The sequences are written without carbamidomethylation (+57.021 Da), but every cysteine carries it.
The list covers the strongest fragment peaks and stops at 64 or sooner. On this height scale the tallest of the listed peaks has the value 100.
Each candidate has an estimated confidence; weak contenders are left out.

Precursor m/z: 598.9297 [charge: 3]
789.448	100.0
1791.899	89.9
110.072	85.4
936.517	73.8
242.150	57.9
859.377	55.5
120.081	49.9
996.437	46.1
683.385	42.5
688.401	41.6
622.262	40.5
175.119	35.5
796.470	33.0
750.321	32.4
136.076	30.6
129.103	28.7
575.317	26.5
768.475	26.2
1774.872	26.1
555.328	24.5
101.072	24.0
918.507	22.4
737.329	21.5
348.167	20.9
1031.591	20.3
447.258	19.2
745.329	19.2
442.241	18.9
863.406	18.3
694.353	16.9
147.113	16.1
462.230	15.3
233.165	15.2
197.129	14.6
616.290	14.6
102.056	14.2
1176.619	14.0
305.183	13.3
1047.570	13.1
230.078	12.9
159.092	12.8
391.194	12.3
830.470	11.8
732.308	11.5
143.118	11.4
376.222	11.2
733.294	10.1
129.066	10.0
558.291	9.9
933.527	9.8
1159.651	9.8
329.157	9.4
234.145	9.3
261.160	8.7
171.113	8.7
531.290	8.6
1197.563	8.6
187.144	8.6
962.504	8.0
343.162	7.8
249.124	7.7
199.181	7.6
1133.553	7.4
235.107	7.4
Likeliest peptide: NDICSAAAELQCASER [fairly high, 90%]
Molecular formula: C69H115N23O29S2
Calculated mass: 1793.7672 Da
Matched intensity: 15%
Cleavages seen: 8 of 15
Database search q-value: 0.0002
From protein: Uncharacterized protein (Tb11.01.5780, Q382B8)
Observed mass: 1793.767 Da
Peak annotations:
- 101.072: immonium Q
- 102.056: immonium E
- 175.119: y1
- 230.078: b2
- 343.162: b3
- 391.194: y3
- 462.230: y4
- 622.262: y5
- 733.294: y6-NH3
- 750.321: y6
- 863.406: y7

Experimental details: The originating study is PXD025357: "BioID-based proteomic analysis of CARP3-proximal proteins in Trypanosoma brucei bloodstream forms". Organism(s): Trypanosoma brucei. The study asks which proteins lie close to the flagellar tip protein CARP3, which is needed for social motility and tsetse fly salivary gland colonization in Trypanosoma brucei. Sample conditions: material: cells; time: bloodstream form. Digestion enzyme: trypsin. The experiment used Q Exactive as its mass spectrometer. Processing: isotope clusters collapsed and converted to charge 1; other peaks left as measured.